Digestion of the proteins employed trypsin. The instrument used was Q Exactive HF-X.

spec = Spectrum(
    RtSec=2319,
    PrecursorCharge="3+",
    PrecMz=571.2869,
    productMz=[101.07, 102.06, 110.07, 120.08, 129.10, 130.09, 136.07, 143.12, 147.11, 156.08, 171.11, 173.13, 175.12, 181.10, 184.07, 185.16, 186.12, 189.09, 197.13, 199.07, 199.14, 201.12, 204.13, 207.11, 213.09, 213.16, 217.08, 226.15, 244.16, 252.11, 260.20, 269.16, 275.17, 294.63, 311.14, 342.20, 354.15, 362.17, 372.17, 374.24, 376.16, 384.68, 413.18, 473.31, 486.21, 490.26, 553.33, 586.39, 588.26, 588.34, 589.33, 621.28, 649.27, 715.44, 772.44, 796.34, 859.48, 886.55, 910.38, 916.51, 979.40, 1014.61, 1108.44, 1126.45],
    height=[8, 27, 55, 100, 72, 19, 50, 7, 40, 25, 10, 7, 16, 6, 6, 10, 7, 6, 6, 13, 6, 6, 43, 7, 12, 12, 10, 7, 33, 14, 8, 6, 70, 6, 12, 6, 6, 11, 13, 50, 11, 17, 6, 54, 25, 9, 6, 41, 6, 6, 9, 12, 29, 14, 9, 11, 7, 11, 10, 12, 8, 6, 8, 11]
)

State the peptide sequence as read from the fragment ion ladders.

Given a precursor m/z of 571.2869 and a charge of 3+, the neutral mass equals 1710.839 Da.

y-ion ladder, read starting at the C-terminus, from H2O plus a proton (19.018):
y1 147.11: +128.09 = K
y2 204.13: +57.02 = G
y3 275.17: +71.04 = A
y4 374.24: +99.07 = V
y5 473.31: +99.07 = V
y6 586.39: +113.08 = L/I
y7 715.44: +129.05 = E
y9 859.48: +144.04 = a gap consistent with G + S
y10 916.51: +57.03 = G
Final y -> MH+: 795.34 = a stretch that the mass alone does not identify

b series, N-terminal end first, starting from the mass of a proton (1.007):
b(n) 372.17: +371.16 = a stretch that the mass alone does not identify
b(n) 486.21: +114.04 = N
b(n) 649.27: +163.06 = Y
b(n) 796.34: +147.07 = F
b(n) 910.38: +114.04 = perhaps N, or G + G
b(n) 1126.45: +216.07 = a gap consistent with D + T, or E + S

Joining the ladders at b 910.38 and y 859.48: 57.01 = G
Joining the ladders at b 910.38 and y 715.44: 87.03 = S

Partial sequence: [371.16]NYFGGSELVVAGK. Each L may be isoleucine.

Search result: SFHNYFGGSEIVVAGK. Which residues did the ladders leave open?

Gap 371.16 -> SFH (371.159)
The peptide's calculated mass is 1710.837 Da.

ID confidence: high
Assignments:
147.11 y1
204.13 y2
275.17 y3
374.24 y4
473.31 y5
586.39 y6
715.44 y7
859.48 y9
916.51 y10
372.17 b3
486.21 b4
649.27 b5
796.34 b6
910.38 b8
1126.45 b10
129.10 y1-H2O
130.09 y1-NH3
186.12 y2-H2O
354.15 b3-H2O
979.40 b9-H2O
1108.44 b10-H2O
207.11 a2
621.28 a5
143.12 internal VA-CO
171.11 internal VA
185.16 internal IV-CO
189.09 internal SE-CO
199.07 internal SE-H2O
199.14 internal VV
213.16 internal IV
217.08 internal SE
252.11 internal HN
311.14 internal YF
342.20 internal EIV
102.06 imm E
110.07 imm H
120.08 imm F
136.07 imm Y